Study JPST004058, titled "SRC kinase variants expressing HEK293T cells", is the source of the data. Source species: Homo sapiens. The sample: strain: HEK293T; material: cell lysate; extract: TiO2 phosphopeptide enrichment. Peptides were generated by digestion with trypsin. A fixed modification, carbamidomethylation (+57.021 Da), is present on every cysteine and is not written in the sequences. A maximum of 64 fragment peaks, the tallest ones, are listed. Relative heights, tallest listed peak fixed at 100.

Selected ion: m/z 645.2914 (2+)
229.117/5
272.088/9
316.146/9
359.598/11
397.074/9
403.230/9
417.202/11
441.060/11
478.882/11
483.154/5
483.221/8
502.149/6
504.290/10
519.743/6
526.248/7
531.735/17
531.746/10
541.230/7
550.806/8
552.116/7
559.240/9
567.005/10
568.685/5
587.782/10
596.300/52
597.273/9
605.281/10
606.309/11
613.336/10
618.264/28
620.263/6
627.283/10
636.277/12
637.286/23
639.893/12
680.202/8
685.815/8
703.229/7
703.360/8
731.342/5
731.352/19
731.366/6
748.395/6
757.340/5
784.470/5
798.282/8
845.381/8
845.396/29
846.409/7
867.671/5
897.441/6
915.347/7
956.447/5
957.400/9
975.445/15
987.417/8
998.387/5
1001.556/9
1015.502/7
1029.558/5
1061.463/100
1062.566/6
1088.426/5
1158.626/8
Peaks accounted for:
m/z 229.117: b2
m/z 316.146: b3
m/z 541.230: b5-H2O
m/z 559.240: b5
m/z 587.782: y9++
m/z 596.300: prec-H3PO4++
m/z 618.264: y4
m/z 636.277: prec-H2O++
m/z 731.352: y5
m/z 845.396: y6
m/z 915.347: b7
m/z 957.400: y7-NH3
m/z 1061.463: y8
Peptide candidates:
#1 DISENLY(ph)SLR (99%)
Modified residues: phosphorylation on Y7
Monoisotopic mass: 1288.5700 Da
Matched intensity: 41%
Bond coverage: 7 of 9
From protein: Bifunctional 3'-5' exonuclease/ATP-dependent helicase WRN (WRN, Q14191)
Residues: 287-296
Protein's organism: Homo sapiens